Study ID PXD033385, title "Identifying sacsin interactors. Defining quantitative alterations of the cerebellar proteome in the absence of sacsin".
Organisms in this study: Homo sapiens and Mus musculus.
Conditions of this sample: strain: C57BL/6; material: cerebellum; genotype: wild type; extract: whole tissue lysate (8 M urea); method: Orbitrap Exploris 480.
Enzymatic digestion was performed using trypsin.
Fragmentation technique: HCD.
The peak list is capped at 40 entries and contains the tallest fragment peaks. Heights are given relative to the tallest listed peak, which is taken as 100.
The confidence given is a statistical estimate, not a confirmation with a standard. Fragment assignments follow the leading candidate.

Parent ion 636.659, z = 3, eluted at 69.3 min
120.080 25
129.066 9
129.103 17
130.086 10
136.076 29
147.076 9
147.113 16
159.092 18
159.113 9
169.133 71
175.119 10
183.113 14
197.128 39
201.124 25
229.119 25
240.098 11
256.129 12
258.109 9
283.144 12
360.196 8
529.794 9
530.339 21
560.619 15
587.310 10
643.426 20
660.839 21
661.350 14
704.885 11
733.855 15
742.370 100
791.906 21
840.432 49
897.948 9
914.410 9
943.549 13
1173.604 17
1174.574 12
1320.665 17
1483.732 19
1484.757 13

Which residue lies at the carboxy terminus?
It is lysine (K).

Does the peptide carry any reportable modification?
None to report.

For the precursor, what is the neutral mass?
The m/z less the proton mass (1.00728), all multiplied by 3, is 1906.955 Da.

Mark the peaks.
120.08 is immonium F, 129.10 is y1-18, 130.09 is y1-17, 136.08 is immonium Y, 147.11 is y1, 159.09 is immonium W, 169.13 is internal-PV-28, 197.13 is internal-PV, 201.12 is a2, 229.12 is b2, 529.79 is y8^2, 530.34 is y4, 587.31 is y9^2, 643.43 is y5, 660.84 is y10^2, 733.86 is y11-17^2, 742.37 is y11^2, 791.91 is y12^2, 840.43 is y13^2, 897.95 is y14^2, 943.55 is y7, 1173.60 is y9, 1320.67 is y10, 1483.73 is y11

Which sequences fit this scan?
IDPVYFDDNWLNRIK, high, 99%

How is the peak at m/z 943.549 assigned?
m/z 943.549 represents y7, namely the last 7 residues (NWLNRIK), charge 1+.